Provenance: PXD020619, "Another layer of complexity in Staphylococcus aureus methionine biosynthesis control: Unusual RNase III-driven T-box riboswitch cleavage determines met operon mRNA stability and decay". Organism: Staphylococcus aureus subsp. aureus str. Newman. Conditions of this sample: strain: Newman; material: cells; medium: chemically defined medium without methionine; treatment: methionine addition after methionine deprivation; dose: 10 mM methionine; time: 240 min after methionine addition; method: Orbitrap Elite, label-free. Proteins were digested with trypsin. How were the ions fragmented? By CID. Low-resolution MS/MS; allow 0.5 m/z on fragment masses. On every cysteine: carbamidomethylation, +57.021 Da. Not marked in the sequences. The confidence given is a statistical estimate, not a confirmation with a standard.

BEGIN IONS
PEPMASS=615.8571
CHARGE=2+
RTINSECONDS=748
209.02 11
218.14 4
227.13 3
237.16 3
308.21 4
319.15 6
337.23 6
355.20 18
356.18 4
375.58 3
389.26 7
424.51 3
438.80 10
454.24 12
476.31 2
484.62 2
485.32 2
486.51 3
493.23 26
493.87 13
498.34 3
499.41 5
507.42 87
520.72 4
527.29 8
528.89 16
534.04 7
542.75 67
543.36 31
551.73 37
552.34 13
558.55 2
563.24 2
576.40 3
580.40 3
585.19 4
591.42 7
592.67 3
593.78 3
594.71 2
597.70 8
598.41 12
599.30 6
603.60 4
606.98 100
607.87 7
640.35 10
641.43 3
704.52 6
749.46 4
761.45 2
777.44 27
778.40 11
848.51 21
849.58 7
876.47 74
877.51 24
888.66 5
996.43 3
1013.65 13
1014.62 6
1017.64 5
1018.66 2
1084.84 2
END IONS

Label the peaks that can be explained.
218.14 y_2 +AK
355.20 y_3 +H
454.24 y_4 +V
591.42 y_5 +H
704.52 y_6 +L
888.66 y_8 +AI
1017.64 y_9 +E
527.29 b_5
640.35 b_6 +L
777.44 b_7 +H
876.47 b_8 +V
438.80 b_8 2+
1013.65 b_9 +H
507.42 b_9 2+
542.75 b_10 2+ +A
337.23 y_3-H2O
996.43 b_9-NH3
749.46 a_7
848.51 a_8
606.98 precursor-H2O 2+
356.18 y_3 iso1
641.43 b_6 iso1
778.40 b_7 iso1
877.51 b_8 iso1
1014.62 b_9 iso1
1018.66 y_9 iso1

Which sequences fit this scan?
GREAILHVHAK (very strong, 99%)

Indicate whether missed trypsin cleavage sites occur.
Count: 1. Location: after R2.

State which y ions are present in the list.
y2, y3, y4, y5, y6, y8 and y9.

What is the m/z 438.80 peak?
That's b_8 2+ at m/z 438.80, in other words the first 8 residues (GREAILHV), charge 2+.

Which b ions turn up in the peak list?
b5, b6, b7, b8, b9 and b10.